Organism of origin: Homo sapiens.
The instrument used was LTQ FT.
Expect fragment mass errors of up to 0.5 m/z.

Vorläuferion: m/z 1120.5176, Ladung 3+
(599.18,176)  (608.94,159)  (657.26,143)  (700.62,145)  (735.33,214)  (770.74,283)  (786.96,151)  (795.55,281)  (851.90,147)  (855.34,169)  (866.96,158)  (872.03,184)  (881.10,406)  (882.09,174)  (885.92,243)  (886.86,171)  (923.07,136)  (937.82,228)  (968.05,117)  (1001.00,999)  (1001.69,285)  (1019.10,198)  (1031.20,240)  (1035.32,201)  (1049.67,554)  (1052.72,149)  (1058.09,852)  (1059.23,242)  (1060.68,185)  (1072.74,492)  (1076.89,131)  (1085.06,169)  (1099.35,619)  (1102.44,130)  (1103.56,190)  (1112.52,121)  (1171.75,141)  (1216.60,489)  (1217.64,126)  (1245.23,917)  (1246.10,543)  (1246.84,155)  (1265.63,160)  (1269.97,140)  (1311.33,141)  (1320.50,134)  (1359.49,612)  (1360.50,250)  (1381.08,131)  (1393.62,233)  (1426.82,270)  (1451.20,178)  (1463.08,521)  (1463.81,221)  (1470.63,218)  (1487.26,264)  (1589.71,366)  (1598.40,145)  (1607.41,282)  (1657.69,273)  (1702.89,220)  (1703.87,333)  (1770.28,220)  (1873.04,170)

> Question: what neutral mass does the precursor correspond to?
Subtract 1.00728 from the m/z and multiply the result by 3: 3358.531 Da.

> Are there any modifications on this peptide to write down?
Yes. To be listed: oxidation on M22, carbamidomethylation on C23 and carbamidomethylation on C26.

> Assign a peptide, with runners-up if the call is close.
YPEALEQGRGDPIYLGIQNPEM(ox)C(cam)LYC(cam)EK, probability 90% / YPEALEQGRGDPIYLGIQNP(ox)EMC(cam)LYC(cam)EK, probability 10%
The peaks do not settle the modification site.

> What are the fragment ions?
mz,ion
599.18,y4
608.94,b11++
657.26,b12++
795.55,b14++
851.90,b15++
855.34,y6-NH3
885.92,y14++
1001.00,b18++
1058.09,b19++
1072.74,y17++
1216.60,b11
1217.64,b11 iso1
1359.49,y10
1360.50,y10 iso1
1381.08,b24++
1393.62,y23++
1426.82,b13
1463.08,b25++
1470.63,y11-NH3
1589.71,b14
1598.40,b27-H2O++ or y27++
1607.41,b27++
1657.69,y13
1702.89,b15
1873.04,b17